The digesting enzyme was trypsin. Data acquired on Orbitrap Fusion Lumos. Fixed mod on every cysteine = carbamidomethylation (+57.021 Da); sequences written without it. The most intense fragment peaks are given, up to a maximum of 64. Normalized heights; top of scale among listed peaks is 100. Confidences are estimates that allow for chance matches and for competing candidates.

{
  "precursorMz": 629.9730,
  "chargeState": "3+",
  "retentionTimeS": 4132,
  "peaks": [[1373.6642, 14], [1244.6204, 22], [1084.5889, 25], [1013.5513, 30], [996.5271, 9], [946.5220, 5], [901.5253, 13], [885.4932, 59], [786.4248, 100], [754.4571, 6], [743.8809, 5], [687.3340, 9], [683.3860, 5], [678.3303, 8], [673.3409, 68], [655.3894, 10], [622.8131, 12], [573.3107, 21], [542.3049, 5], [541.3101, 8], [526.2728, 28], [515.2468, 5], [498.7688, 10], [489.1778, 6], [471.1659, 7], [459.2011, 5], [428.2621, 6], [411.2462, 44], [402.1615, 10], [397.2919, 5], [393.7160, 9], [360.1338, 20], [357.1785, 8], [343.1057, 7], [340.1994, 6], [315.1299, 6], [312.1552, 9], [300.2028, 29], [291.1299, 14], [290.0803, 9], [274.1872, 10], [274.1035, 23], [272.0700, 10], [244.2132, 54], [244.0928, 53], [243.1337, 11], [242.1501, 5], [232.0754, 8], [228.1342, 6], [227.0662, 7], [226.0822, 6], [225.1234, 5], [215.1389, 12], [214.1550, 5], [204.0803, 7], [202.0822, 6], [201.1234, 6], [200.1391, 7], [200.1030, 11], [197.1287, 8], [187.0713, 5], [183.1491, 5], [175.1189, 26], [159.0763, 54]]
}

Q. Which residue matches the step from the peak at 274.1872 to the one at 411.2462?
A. For a gap of 137.0590, the match is histidine (H), with residue mass 137.0589.

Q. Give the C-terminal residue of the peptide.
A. Arginine, R.

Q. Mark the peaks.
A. y1 +R = 175.12 | y2 +V = 274.19 | y3 +H = 411.25 | y4 +D = 526.27 | y5 +F = 673.34 | y6 +L = 786.42 | y6 2+ = 393.72 | y7 +V = 885.49 | y8 +Q = 1013.55 | y9 +A = 1084.59 | y10 +C = 1244.62 | y10 2+ = 622.81 | y11 +E = 1373.66 | y11 2+ = 687.33 | y12 2+ +L = 743.88 | b2 +SA = 159.08 | b3 +D = 274.10 | b4 +Q = 402.16 | b5 +L = 515.25 | y8-NH3 = 996.53 | y8-NH3 2+ = 498.77 | y11-H2O 2+ = 678.33 | int(AD) = 187.07 | int(AQ) = 200.10 | int(QV-CO) = 200.14 | int(CA-CO) = 204.08 | int(QL-CO) = 214.16 | int(LE-CO) = 215.14 | int(LE-H2O) = 225.12 | int(QV) = 228.13 | int(CA) = 232.08 | int(QL) = 242.15 | int(LE) = 243.13 | int(DQ) = 244.09 | int(EC-H2O) = 272.07 | int(EC) = 290.08 | int(ADQ) = 315.13 | int(DQL) = 357.18 | int(CAQ) = 360.13 | int(CAQV) = 459.20 | int(ECAQ) = 489.18

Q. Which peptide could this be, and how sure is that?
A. SADQLECAQVLFDHVR 99%

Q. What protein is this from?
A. J domain-containing protein (EHI_155700, C4LWB9), residues 383 to 398.